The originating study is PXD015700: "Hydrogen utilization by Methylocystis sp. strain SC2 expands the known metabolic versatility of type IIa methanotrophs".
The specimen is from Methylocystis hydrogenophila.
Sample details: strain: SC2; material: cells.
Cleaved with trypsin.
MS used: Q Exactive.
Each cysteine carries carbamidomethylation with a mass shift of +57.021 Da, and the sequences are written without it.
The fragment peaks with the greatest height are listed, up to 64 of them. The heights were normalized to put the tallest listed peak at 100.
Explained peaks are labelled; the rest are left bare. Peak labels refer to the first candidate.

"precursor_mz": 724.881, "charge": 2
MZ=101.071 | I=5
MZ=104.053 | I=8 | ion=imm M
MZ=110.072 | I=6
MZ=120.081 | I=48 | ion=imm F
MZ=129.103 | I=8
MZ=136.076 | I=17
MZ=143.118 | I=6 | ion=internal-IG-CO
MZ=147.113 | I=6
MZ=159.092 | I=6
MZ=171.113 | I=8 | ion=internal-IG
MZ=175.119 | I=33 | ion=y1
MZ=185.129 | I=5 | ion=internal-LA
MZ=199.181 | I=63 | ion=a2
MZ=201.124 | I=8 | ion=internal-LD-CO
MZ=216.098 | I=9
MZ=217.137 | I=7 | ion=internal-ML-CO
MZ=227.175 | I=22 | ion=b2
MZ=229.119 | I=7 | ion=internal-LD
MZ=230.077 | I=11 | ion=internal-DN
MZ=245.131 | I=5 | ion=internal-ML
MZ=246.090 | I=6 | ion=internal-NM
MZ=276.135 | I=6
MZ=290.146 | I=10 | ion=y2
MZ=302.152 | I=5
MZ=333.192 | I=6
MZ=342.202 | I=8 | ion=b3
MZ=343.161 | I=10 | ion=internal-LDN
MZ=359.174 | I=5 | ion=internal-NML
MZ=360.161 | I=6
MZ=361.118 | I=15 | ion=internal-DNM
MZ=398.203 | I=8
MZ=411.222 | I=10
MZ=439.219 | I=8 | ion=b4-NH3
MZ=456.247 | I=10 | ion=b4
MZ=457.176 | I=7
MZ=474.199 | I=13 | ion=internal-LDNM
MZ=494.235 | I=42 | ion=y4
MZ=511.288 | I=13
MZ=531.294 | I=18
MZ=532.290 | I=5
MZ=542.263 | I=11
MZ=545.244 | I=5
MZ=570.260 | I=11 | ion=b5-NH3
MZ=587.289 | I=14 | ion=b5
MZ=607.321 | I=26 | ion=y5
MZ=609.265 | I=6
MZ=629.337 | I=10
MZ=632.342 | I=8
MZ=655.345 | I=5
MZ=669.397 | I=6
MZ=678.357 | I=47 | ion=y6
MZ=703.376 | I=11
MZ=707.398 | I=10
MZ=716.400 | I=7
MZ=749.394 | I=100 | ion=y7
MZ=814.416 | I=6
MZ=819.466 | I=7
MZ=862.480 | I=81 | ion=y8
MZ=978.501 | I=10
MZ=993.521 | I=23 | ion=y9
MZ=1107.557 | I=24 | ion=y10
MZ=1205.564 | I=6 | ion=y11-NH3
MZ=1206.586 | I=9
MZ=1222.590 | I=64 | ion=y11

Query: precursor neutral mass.
1447.747 Da = 2 × (m/z − 1.00728).

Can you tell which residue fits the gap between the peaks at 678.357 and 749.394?
A difference of 71.037 is observed; it matches alanine (A), residue mass 71.037.

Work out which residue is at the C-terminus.
The residue is arginine (R).

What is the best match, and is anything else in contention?
LLDNMLAAIGFDR, very high, 99%

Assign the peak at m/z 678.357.
m/z 678.357, ion y6, the last 6 residues (AIGFDR), charge 1+.

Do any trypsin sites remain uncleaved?
There are none.

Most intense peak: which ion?
m/z 749.394 is y7: the last 7 residues (AAIGFDR), charge 1+.